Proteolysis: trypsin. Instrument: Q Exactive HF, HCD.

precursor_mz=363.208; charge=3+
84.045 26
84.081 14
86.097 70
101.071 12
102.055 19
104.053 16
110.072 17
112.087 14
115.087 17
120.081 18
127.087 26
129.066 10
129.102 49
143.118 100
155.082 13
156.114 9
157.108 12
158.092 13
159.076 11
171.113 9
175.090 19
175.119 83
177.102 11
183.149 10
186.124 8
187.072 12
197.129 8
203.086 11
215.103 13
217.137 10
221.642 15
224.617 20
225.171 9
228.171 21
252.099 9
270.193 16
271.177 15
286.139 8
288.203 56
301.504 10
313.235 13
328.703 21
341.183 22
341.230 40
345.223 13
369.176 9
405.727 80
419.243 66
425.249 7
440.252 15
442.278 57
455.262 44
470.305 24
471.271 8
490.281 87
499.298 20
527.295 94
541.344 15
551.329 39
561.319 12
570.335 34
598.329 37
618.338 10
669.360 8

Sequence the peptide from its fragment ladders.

Converting the precursor at m/z 363.208 (3+) to neutral mass gives 1086.602 Da.

Reading from the C-terminal end, the y series starts at water plus a proton (19.018):
y1 175.119: +156.101 = R
y2 288.203: +113.084 = L/I
y3 419.243: +131.040 = M
y4 490.281: +71.038 = A
y5 561.319: +71.038 = A
y6 618.338: +57.019 = G
Beyond the last y ion, up to the whole peptide (MH+): 469.27 = an unresolved gap

b ladder as read from the N-terminus, with a proton (1.007) as the base:
b2 270.193: +269.186 = a gap (could be L/I + R, in either order)
b3 341.230: +71.037 = A
b 527.295: +186.065 = a gap (could be W, or A + D, or E + G, in either order)
b 598.329: +71.034 = A

The complement of y 618.338 lies 129.05 from b 341.230: E

Partial sequence: <269.186>AEGAAMLR. L = Leu or Ile.

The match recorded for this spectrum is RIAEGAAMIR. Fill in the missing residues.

269.186 = RI (calculated 269.185)
The peptide's calculated mass is 1086.597 Da.

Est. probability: 0.99
Annotated peaks: E-18 immonium 84.045, L/I immonium 86.097, internal GA-28 101.071, E immonium 102.055, M immonium 104.053, R-17 immonium 112.087, b2-17^2+ 127.087, internal GA 129.066, y1-18 157.108, y1-17 158.092, internal EG-28 159.076, internal AM-28 175.090, y1 175.119, internal EG 187.072, internal AM 203.086, b2 270.193, y2-17 271.177, y2 288.203, a3 313.235, b3 341.230, y3 419.243, y4 490.281, a5 499.298, b5 527.295, y5 561.319, a6 570.335, b6 598.329, y6 618.338